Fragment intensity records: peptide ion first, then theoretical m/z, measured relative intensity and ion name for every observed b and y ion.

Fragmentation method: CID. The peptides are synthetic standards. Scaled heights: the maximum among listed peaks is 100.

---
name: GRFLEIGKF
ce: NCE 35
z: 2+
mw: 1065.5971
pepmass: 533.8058
MZ: [166.086, 214.130, 294.181, 297.168, 302.166, 351.203, 361.198, 387.219, 427.245, 451.266, 464.287, 474.282, 505.295, 593.329, 603.325, 706.413, 716.409, 773.430, 853.482, 901.525]
I: [23, 2, 14, 1, 1, 25, 3, 15, 3, 53, 34, 18, 33, 4, 72, 2, 94, 100, 6, 47]
annotation: ["y(1)", "b(2)", "y(2)", "y(5)^2", "b(5)^2", "y(3)", "b(3)", "b(7)^2", "y(7)^2", "b(8)^2", "y(4)", "b(4)", "y(8)^2", "y(5)", "b(5)", "y(6)", "b(6)", "b(7)", "y(7)", "b(8)"]

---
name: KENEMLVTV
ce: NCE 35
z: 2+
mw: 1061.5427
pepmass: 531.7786
MZ: [219.134, 251.119, 258.145, 316.639, 318.202, 372.188, 373.181, 422.715, 431.286, 473.239, 501.230, 562.327, 632.271, 691.370, 745.355, 805.412, 844.423, 934.455, 945.471]
I: [52, 1, 1, 1, 14, 1, 3, 13, 8, 77, 8, 4, 10, 1, 26, 1, 100, 1, 24]
annotation: ["y(2)", "b(4)^2", "b(2)", "b(5)^2", "y(3)", "b(3)", "b(6)^2", "b(7)^2", "y(4)", "b(8)^2", "b(4)", "y(5)", "b(5)", "y(6)", "b(6)", "y(7)", "b(7)", "y(8)", "b(8)"]

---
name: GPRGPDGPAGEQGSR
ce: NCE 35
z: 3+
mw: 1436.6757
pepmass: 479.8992
MZ: [155.081, 156.095, 175.119, 224.119, 233.132, 262.151, 311.183, 317.151, 319.156, 319.172, 352.670, 367.683, 368.204, 401.196, 403.201, 429.707, 431.712, 447.231, 465.257, 487.220, 496.233, 560.263, 564.257, 576.274, 580.284, 588.773, 632.289, 633.295, 637.305, 642.308, 690.834, 704.332, 734.358, 801.385, 805.395, 858.406, 862.417, 973.433, 991.459]
I: [3, 1, 5, 4, 1, 5, 2, 10, 40, 40, 2, 27, 27, 44, 81, 35, 33, 62, 18, 21, 18, 33, 3, 32, 31, 8, 9, 100, 35, 43, 3, 29, 1, 2, 9, 2, 3, 1, 1]
annotation: ["b(2)", "b(3)^2", "y(1)", "y(4)^2", "b(5)^2", "y(2)", "b(3)", "y(6)^2", "b(7)^2", "y(3)", "y(7)^2", "b(8)^2", "b(4)", "y(8)^2", "b(9)^2", "y(9)^2", "b(10)^2", "y(4)", "b(5)", "y(10)^2", "b(11)^2", "b(12)^2", "y(12)^2", "y(5)", "b(6)", "b(13)^2", "b(14)^2", "y(6)", "b(7)", "y(13)^2", "y(14)^2", "y(7)", "b(8)", "y(8)", "b(9)", "y(9)", "b(10)", "y(10)", "b(11)"]

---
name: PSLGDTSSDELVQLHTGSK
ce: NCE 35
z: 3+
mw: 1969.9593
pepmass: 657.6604
MZ: [185.092, 234.145, 265.140, 291.166, 298.176, 321.682, 355.198, 385.711, 392.214, 435.246, 470.225, 491.788, 529.273, 556.309, 571.272, 613.822, 642.357, 700.854, 745.336, 751.378, 770.416, 790.384, 808.892, 837.402, 840.907, 860.363, 869.418, 869.484, 893.945, 912.934, 937.461, 982.568, 989.406, 1102.490, 1111.611, 1201.558, 1226.638, 1313.670, 1329.617, 1400.702, 1442.701, 1579.760]
I: [1, 1, 1, 4, 3, 2, 3, 2, 13, 7, 16, 9, 25, 5, 5, 3, 25, 9, 1, 39, 39, 10, 20, 85, 7, 9, 22, 22, 100, 5, 60, 4, 22, 18, 3, 4, 2, 1, 3, 1, 1, 1]
annotation: ["b(2)", "y(2)", "y(5)^2", "y(3)", "b(3)", "y(6)^2", "b(4)", "y(7)^2", "y(4)", "y(8)^2", "b(5)", "y(9)^2", "y(5)", "y(10)^2", "b(6)", "y(11)^2", "y(6)", "y(13)^2", "b(8)", "y(14)^2", "y(7)", "b(15)^2", "y(15)^2", "y(16)^2", "b(16)^2", "b(9)", "b(17)^2", "y(8)", "y(17)^2", "b(18)^2", "y(18)^2", "y(9)", "b(10)", "b(11)", "y(10)", "b(12)", "y(11)", "y(12)", "b(13)", "y(13)", "b(14)", "b(15)"]

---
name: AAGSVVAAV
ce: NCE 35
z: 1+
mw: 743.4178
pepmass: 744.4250
MZ: [260.160, 287.135, 359.229, 386.203, 458.297, 485.272, 545.329, 556.309, 602.351, 627.346, 673.388]
I: [1, 1, 6, 8, 2, 32, 1, 52, 4, 100, 1]
annotation: ["y(3)", "b(4)", "y(4)", "b(5)", "y(5)", "b(6)", "y(6)", "b(7)", "y(7)", "b(8)", "y(8)"]

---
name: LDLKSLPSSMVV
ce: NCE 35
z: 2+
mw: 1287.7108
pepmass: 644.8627
MZ: [217.155, 229.118, 342.202, 348.195, 384.237, 435.227, 470.297, 471.269, 474.265, 522.259, 536.789, 557.329, 586.323, 588.321, 619.312, 670.413, 732.396, 767.466, 819.428, 854.498, 941.530, 947.523, 1060.607, 1072.571, 1171.639, 1175.634]
I: [4, 1, 9, 1, 1, 1, 5, 4, 2, 2, 35, 6, 100, 5, 41, 44, 2, 3, 3, 2, 8, 4, 2, 38, 3, 1]
annotation: ["y(2)", "b(2)", "b(3)", "y(3)", "b(7)^2", "y(4)", "b(4)", "b(9)^2", "y(9)^2", "y(5)", "b(10)^2", "b(5)", "b(11)^2", "y(11)^2", "y(6)", "b(6)", "y(7)", "b(7)", "y(8)", "b(8)", "b(9)", "y(9)", "y(10)", "b(10)", "b(11)", "y(11)"]

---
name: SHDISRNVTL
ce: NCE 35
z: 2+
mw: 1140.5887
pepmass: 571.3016
MZ: [225.098, 233.150, 332.218, 340.125, 345.201, 348.675, 405.696, 446.261, 453.209, 455.230, 459.256, 505.754, 527.786, 540.241, 602.362, 689.394, 696.342, 802.478, 810.385, 909.454, 917.505, 1010.501]
I: [26, 8, 1, 17, 1, 1, 11, 3, 10, 65, 1, 100, 11, 5, 5, 23, 3, 19, 3, 21, 50, 2]
annotation: ["b(2)", "y(2)", "y(3)", "b(3)", "y(6)^2", "b(6)^2", "b(7)^2", "y(4)", "b(4)", "b(8)^2", "y(8)^2", "b(9)^2", "y(9)^2", "b(5)", "y(5)", "y(6)", "b(6)", "y(7)", "b(7)", "b(8)", "y(8)", "b(9)"]

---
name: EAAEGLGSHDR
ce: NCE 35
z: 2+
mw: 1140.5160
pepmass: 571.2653
MZ: [175.119, 201.087, 272.124, 290.146, 371.186, 401.167, 426.696, 427.205, 458.188, 484.209, 506.744, 514.237, 571.258, 571.272, 628.294, 684.342, 715.326, 741.364, 852.385, 870.406, 941.444, 967.412, 1012.481]
I: [56, 23, 33, 42, 63, 23, 30, 75, 36, 46, 57, 83, 8, 8, 13, 42, 8, 100, 44, 26, 17, 73, 22]
annotation: ["y(1)", "b(2)", "b(3)", "y(2)", "y(7)^2", "b(4)", "b(9)^2", "y(3)", "b(5)", "b(10)^2", "y(10)^2", "y(4)", "y(5)", "b(6)", "b(7)", "y(6)", "b(8)", "y(7)", "b(9)", "y(8)", "y(9)", "b(10)", "y(10)"]

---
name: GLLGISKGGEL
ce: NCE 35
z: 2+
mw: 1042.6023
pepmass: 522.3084
MZ: [171.113, 252.145, 261.145, 284.197, 295.661, 318.166, 341.218, 352.203, 375.187, 437.256, 454.302, 456.761, 493.798, 503.282, 541.334, 590.314, 669.429, 703.398, 726.451, 760.420, 783.472, 873.504, 912.515, 986.588]
I: [5, 1, 1, 16, 1, 1, 17, 3, 5, 73, 56, 24, 1, 17, 10, 100, 9, 21, 1, 65, 4, 13, 25, 1]
annotation: ["b(2)", "y(5)^2", "y(2)", "b(3)", "y(6)^2", "y(3)", "b(4)", "y(7)^2", "y(4)", "y(9)^2", "b(5)", "b(10)^2", "y(10)^2", "y(5)", "b(6)", "y(6)", "b(7)", "y(7)", "b(8)", "y(8)", "b(9)", "y(9)", "b(10)", "y(10)"]

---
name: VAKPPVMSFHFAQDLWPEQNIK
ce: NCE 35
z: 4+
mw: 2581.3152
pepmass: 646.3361
MZ: [198.634, 260.197, 296.694, 299.208, 316.174, 362.215, 364.701, 365.532, 374.240, 396.261, 414.555, 438.234, 457.740, 480.920, 493.313, 502.298, 514.282, 519.262, 547.794, 591.630, 592.382, 620.641, 621.329, 631.341, 635.825, 651.334, 656.847, 664.321, 671.344, 694.349, 697.344, 720.876, 723.422, 728.394, 729.695, 737.035, 744.878, 775.049, 778.390, 804.744, 810.454, 812.744, 813.407, 828.423, 834.932, 886.941, 914.473, 927.972, 930.457, 957.523, 976.498, 995.978, 1027.557, 1045.512, 1142.565, 1142.584, 1206.612, 1241.650, 1242.131, 1440.746]
I: [1, 1, 1, 1, 1, 1, 45, 2, 1, 1, 1, 1, 13, 1, 1, 2, 1, 3, 3, 1, 1, 1, 1, 4, 1, 1, 1, 1, 1, 1, 1, 2, 1, 69, 24, 1, 1, 1, 16, 1, 1, 4, 4, 1, 100, 1, 5, 66, 1, 1, 1, 1, 1, 1, 1, 1, 1, 1, 1, 1]
annotation: ["b(4)^2", "y(2)", "b(6)^2", "b(3)", "y(5)^2", "b(7)^2", "y(6)^2", "b(10)^3", "y(3)", "b(4)", "b(11)^3", "b(12)^3", "y(7)^2", "b(13)^3", "b(5)", "y(4)", "y(8)^2", "b(14)^3", "b(10)^2", "y(14)^3", "b(6)", "y(15)^3", "b(11)^2", "y(5)", "y(10)^2", "b(17)^3", "b(12)^2", "y(16)^3", "y(11)^2", "b(18)^3", "y(17)^3", "b(13)^2", "b(7)", "y(6)", "y(18)^3", "b(19)^3", "y(12)^2", "b(20)^3", "b(14)^2", "y(20)^3", "b(8)", "b(21)^3", "y(13)^2", "y(21)^3", "b(15)^2", "y(14)^2", "y(7)", "b(16)^2", "y(15)^2", "b(9)", "b(17)^2", "y(16)^2", "y(8)", "y(17)^2", "y(19)^2", "y(9)", "y(20)^2", "b(11)", "y(21)^2", "b(13)"]

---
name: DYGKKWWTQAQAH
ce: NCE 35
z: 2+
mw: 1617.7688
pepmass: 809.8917
MZ: [227.114, 279.098, 328.162, 336.119, 355.172, 421.201, 426.210, 464.214, 514.241, 533.261, 554.268, 578.288, 592.309, 597.291, 642.336, 655.316, 670.847, 696.838, 732.357, 752.378, 778.388, 841.395, 964.468, 1027.474, 1065.515, 1155.569, 1193.574, 1264.611, 1283.664, 1340.686, 1392.670, 1463.707, 1503.749]
I: [1, 1, 1, 1, 4, 1, 6, 3, 1, 1, 3, 3, 7, 1, 3, 20, 15, 10, 8, 100, 18, 22, 11, 37, 4, 21, 5, 9, 1, 1, 16, 25, 1]
annotation: ["y(2)", "b(2)", "y(6)^2", "b(3)", "y(3)", "y(7)^2", "y(4)", "b(4)", "y(8)^2", "b(8)^2", "y(5)", "y(9)^2", "b(5)", "b(9)^2", "y(10)^2", "y(6)", "y(11)^2", "b(11)^2", "b(12)^2", "y(12)^2", "b(6)", "y(7)", "b(7)", "y(8)", "b(8)", "y(9)", "b(9)", "b(10)", "y(10)", "y(11)", "b(11)", "b(12)", "y(12)"]

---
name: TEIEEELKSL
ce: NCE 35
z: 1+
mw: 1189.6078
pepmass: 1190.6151
MZ: [344.182, 347.229, 460.313, 473.224, 589.356, 602.267, 718.398, 731.309, 844.393, 847.441, 960.525, 972.488, 1059.520, 1089.567]
I: [2, 1, 6, 6, 4, 10, 6, 40, 53, 3, 12, 11, 100, 1]
annotation: ["b(3)", "y(3)", "y(4)", "b(4)", "y(5)", "b(5)", "y(6)", "b(6)", "b(7)", "y(7)", "y(8)", "b(8)", "b(9)", "y(9)"]